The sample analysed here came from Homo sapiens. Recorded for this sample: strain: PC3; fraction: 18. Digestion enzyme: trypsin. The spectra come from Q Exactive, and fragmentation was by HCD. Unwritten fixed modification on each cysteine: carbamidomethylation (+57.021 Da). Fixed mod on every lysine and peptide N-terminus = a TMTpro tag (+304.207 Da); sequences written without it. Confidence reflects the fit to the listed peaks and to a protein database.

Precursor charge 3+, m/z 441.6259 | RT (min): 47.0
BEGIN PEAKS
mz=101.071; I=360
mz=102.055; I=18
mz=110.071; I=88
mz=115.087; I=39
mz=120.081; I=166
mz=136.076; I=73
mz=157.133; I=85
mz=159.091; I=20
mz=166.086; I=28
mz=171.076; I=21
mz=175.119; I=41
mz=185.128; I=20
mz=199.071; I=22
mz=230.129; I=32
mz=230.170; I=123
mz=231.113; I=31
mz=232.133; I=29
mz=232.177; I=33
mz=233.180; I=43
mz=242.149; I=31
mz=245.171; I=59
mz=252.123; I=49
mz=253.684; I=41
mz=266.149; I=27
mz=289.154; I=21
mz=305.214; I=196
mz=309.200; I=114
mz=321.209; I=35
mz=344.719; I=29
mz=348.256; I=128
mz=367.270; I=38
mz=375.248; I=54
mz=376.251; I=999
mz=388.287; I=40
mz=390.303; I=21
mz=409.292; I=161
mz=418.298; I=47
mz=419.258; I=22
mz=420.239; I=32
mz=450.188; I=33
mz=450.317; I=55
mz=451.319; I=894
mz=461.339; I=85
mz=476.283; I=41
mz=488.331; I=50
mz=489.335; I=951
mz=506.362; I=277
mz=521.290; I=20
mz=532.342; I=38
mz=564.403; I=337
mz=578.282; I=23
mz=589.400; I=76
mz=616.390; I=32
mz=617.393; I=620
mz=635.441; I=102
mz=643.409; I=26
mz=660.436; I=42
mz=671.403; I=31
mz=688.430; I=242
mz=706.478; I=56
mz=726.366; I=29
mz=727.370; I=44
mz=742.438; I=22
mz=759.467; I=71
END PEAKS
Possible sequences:
  ALQAALK: uncertain, 45%
  AIQAAIK: uncertain, 45%
Peaks accounted for under the best match: 451.319 [y1] | 564.403 [y2] | 635.441 [y3] | 706.478 [y4] | 376.251 [b1] | 489.335 [b2] | 617.393 [b3] | 688.430 [b4] | 759.467 [b5] | 671.403 [b4-NH3] | 742.438 [b5-NH3] | 348.256 [a1] | 461.339 [a2] | 589.400 [a3] | 660.436 [a4] | 157.133 [int(AL-CO)] | 185.128 [int(AL)] | 242.149 [int(LQ)] | 101.071 [immonium Q] | 305.214 [cleaved tag]